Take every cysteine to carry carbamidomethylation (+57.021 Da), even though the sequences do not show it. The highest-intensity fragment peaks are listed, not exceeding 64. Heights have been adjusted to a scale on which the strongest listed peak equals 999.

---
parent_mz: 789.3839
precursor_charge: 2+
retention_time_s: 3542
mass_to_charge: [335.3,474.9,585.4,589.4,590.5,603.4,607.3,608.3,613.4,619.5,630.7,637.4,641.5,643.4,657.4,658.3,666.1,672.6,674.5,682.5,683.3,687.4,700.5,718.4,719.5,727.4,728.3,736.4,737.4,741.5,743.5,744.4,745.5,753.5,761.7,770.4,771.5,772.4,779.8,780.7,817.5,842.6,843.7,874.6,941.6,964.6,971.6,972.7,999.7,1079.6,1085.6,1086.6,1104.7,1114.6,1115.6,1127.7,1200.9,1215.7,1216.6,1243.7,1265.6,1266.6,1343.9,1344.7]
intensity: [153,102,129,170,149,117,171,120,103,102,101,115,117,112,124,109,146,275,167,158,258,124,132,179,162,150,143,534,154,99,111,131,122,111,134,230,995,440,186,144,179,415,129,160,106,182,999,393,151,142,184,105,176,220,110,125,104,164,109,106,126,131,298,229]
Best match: TYLDNPGPTNAVMGK (near certain, 99%)
Share of listed intensity explained: 26%
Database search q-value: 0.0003
Protein's organism: Myxococcus xanthus
Precursor neutral mass: 1576.753 Da
Ion assignments:
335.3  y3
619.5  y6
817.5  y8
874.6  y9
971.6  y10
1085.6  y11
657.4  y13^2+
607.3  b5
1243.7  b12
687.4  b6-17
743.5  b7-18
744.4  b7-17
1215.7  a12
972.7  y10 iso1
1086.6  y11 iso1

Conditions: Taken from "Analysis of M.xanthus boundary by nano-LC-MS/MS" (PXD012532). Material from Myxococcus xanthus DK 1622 was analysed. Proteomics of Myxococcus xanthus colony boundaries formed between wild-type DK1622 and the incompatible immunity mutant ΔMXAN_0049 on agar plates. Cells from the boundary zone are compared with cells from non-boundary interaction zones (DK1622 against DK1622 and ΔMXAN_0049 against ΔMXAN_0049), with three biological replicates each. Experimental condition: strain: DK1622; material: colony cells from interaction zone; medium: CTT agar (1.5%); pairing: wild type with wild type (non-boundary); genotype: wild type. Proteins were proteolysed with trypsin. MS instrument: LTQ Orbitrap Velos | fragmentation: CID. Expect fragment mass errors of up to 0.5 m/z.